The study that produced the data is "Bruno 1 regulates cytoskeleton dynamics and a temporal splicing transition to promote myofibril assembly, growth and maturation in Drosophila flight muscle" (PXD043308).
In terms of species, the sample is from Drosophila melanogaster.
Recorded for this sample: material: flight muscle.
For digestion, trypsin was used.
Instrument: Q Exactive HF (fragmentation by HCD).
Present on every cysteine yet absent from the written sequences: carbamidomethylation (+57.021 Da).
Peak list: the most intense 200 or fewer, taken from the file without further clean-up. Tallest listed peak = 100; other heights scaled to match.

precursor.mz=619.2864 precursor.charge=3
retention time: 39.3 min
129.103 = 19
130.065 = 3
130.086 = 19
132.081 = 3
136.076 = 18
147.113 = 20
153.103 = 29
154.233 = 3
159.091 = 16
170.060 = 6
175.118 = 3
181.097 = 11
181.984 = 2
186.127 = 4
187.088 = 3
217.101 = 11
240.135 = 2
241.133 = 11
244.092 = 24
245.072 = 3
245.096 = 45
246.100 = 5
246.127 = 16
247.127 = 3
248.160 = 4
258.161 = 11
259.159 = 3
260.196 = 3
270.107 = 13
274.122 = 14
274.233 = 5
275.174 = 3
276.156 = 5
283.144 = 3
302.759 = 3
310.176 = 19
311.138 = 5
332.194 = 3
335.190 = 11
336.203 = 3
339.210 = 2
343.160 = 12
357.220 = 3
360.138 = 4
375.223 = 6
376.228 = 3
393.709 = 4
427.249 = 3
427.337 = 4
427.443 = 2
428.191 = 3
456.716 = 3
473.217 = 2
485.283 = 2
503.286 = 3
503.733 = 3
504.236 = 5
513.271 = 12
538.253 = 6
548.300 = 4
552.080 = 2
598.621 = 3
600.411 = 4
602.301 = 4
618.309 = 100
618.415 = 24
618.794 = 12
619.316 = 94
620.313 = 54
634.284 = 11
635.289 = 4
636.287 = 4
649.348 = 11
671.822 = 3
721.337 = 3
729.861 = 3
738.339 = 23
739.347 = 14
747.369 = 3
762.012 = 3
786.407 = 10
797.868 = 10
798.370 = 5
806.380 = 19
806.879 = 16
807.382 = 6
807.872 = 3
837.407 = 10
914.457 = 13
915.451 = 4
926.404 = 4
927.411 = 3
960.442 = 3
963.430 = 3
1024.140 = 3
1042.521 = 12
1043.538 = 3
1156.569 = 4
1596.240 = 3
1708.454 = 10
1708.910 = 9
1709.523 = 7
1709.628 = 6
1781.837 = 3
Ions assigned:
129.103,y1-H2O
130.086,y1-NH3
147.113,y1
159.091,immonium W
181.097,b2-CH4SO
217.101,a2
245.096,b2
246.100,b2 iso1
248.160,y2
270.107,int. PGD
335.190,y3
393.709,y7++
548.300,y5
649.348,y6
671.822,y13++
786.407,y7
797.868,y16-NH3++
798.370,y16-NH3++ iso1
806.380,y16++
806.879,y16++ iso1
807.382,y16++ iso2
914.457,y9
1042.521,y11
1156.569,y12
Possible sequences: {"PM[Oxidation]PGDWNGAGAHTNVSTK": "confident, 98%"}
Formula: C78H118N24O27S; Theoretical neutral mass: 1854.8319 Da; Share of listed intensity explained: 28%; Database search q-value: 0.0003; Residues the ladder does not order: P1-M2, P3-D5, G8-A9, G10-A11, N14-V15